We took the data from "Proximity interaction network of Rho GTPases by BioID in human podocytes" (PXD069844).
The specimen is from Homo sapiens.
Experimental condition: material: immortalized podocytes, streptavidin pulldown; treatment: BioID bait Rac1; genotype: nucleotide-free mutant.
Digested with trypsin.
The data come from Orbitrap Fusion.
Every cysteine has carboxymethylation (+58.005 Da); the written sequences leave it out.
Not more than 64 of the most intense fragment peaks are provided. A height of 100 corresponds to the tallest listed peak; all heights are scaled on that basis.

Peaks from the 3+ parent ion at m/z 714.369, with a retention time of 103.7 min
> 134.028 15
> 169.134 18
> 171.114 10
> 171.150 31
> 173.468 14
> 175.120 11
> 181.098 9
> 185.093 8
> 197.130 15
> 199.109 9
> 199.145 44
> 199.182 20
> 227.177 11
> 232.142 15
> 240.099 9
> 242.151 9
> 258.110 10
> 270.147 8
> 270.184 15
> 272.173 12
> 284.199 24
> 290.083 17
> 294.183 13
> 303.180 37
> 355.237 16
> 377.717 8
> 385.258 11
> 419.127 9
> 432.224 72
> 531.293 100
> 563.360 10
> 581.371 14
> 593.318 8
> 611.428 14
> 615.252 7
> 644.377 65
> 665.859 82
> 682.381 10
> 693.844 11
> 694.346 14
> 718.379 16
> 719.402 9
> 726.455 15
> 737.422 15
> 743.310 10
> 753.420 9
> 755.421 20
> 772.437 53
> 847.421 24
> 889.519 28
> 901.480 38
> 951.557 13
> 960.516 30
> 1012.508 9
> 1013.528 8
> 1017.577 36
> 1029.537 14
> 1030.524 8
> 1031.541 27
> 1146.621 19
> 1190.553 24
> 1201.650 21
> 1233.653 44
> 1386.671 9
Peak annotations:
175.120  y1 +R
232.142  y2 +G
303.180  y3 +A
432.224  y4 +E
531.293  y5 +V
644.377  y6 +L
772.437  y7 +Q
901.480  y8 +E
1029.537  y9 +Q
1190.553  y10 +C
1386.671  y12 +PV
693.844  y12(2+)
199.145  b2 +VV
270.184  b3 +A
581.371  b6 +PTI
951.557  b10
377.717  y7-H2O(2+)
1012.508  y9-NH3
563.360  b6-H2O
737.422  b8-H2O
171.150  a2
169.134  internal-PV-CO
171.114  internal-VA
181.098  internal-PT-H2O
185.093  internal-SP
197.130  internal-PV
199.109  internal-PT
240.099  internal-QE-H2O
242.151  internal-QL
258.110  internal-QE
270.147  internal-APT
290.083  internal-CQ
419.127  internal-CQE
615.252  internal-PVCQE
743.310  internal-PVCQEQ
694.346  y12(2+) M+1
Top hit: VVAPTISSPVCQEQLVEAGR
Probability: 99%
Molecular formula: C91H153N25O32S
Explained intensity: 58%
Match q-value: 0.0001
Protein: Talin-1 (TLN1, Q9Y490)
Protein positions: 722-741
Another precursor seems to contribute: ILGLAIESQDAGIK, charge 2, m/z 714.41; its peaks: b2 227.177, b3 284.199, y7 718.379, y8 847.421, y10 1031.541, y12 1201.650